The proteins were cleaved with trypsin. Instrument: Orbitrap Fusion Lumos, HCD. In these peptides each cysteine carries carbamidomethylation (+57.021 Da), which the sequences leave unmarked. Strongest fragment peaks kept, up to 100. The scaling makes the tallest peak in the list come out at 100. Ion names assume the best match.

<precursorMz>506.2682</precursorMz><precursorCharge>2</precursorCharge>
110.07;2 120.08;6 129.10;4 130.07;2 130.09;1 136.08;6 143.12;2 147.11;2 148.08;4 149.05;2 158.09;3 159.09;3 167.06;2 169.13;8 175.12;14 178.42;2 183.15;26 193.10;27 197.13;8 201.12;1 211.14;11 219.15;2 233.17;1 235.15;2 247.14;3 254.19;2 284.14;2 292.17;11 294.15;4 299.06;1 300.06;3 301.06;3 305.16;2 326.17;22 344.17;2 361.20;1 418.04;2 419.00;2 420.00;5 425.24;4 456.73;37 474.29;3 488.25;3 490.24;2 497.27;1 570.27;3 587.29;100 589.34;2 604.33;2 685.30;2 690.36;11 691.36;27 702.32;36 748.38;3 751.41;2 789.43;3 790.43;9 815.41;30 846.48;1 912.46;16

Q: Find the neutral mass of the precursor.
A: In daltons, 1010.522, from (m/z − 1.00728) × 2.

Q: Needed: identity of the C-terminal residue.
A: That is arginine (R).

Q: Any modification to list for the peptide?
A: Modifications to report: none.

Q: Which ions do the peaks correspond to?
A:
y_1-17 158.09
immonium W 159.09
a_2 169.13
y_1 175.12
internal PL-28 183.15
b_2 197.13
internal PL 211.14
internal PW 284.14
y_4^2 294.15
internal PLD 326.17
b_4 425.24
y_7^2 456.73
y_3 490.24
precursor-18^2 497.27
y_4-17 570.27
y_4 587.29
y_5-17 685.30
b_6-18 690.36
y_5 702.32
y_6 815.41
y_7 912.46

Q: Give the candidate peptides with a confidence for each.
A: VPLDPWER, 0.98

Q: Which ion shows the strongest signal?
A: Identity of m/z 587.29: y_4 - the last 4 residues (PWER), charge 1+.

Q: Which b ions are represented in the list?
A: b2 and b4.

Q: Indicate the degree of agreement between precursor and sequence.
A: Calculation gives m/z 506.2665, hence an error of +3.3 ppm.